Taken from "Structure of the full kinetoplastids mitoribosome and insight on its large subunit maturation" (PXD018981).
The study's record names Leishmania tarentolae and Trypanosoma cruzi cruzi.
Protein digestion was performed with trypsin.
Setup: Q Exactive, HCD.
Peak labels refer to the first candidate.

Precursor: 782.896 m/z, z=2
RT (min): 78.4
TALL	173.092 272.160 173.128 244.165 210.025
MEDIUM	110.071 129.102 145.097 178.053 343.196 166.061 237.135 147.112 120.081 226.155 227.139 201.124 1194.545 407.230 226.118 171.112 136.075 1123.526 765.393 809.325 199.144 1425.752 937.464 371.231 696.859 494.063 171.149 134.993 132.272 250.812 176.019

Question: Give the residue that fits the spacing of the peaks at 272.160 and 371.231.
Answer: Gap 99.071: valine (V), residue mass 99.068.

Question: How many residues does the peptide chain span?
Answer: A total of 14 residues.

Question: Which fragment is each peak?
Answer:
173.092 → b2
272.160 → b3
244.165 → y2
110.071 → imm H
129.102 → y1-H2O
145.097 → a2
147.112 → y1
226.155 → y2-H2O
227.139 → y2-NH3
1194.545 → y10
407.230 → y3
171.112 → int AV
136.075 → imm Y
1123.526 → y9
765.393 → b8
199.144 → int VV
937.464 → y7
371.231 → b4
696.859 → y12(2+)
171.149 → int VV-CO

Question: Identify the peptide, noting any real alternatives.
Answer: TAVVAAN[+0.9840]HMVYYPK (probable, 95%)

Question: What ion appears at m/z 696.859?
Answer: At m/z 696.859 the ion is y12(2+), which denotes the last 12 residues (VVAANHMVYYPK), charge 2+.

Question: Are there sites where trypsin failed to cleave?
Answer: Zero missed sites.

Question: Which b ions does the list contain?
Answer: b2, b3, b4 and b8.

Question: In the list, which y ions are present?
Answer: y1, y2, y3, y7, y9, y10 and y12.